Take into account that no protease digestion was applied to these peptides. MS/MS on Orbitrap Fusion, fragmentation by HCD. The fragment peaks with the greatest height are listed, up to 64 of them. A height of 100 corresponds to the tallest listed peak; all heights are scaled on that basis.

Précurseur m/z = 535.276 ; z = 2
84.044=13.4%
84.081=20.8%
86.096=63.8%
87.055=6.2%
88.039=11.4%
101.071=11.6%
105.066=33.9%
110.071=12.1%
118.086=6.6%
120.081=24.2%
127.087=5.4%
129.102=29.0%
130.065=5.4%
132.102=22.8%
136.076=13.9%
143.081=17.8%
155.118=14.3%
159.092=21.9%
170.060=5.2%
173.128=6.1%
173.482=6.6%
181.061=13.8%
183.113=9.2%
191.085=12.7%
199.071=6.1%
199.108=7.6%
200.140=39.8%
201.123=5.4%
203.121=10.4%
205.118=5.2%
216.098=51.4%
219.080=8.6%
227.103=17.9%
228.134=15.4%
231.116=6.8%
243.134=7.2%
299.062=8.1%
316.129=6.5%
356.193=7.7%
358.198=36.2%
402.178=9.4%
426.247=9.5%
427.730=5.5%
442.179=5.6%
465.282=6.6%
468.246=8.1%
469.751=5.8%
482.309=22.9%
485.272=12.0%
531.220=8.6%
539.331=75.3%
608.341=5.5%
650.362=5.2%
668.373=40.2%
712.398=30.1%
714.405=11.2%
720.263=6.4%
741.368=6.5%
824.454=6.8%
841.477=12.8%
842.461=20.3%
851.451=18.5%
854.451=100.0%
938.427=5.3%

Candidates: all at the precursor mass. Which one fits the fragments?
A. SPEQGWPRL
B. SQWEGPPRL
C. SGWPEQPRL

Option B, SQWEGPPRL. Matching the b and y ions to the spectrum gives 1 for A, 9 for B and 1 for C.

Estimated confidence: firm
Marked peaks:
84.044 imm E-18
86.096 imm L/I
101.071 imm Q
132.102 y1
159.092 imm W
199.071 b2-17
216.098 b2
316.129 int WE
402.178 b3
427.730 y7^2+
465.282 y4-17
482.309 y4
531.220 b4
539.331 y5
650.362 y6-18
668.373 y6
854.451 y7
Likely interfering peptide: NLQEKVPEL (2+), giving b2 228.134, b3 356.193, y3 358.198, b6 712.398, y6 714.405, y7 842.461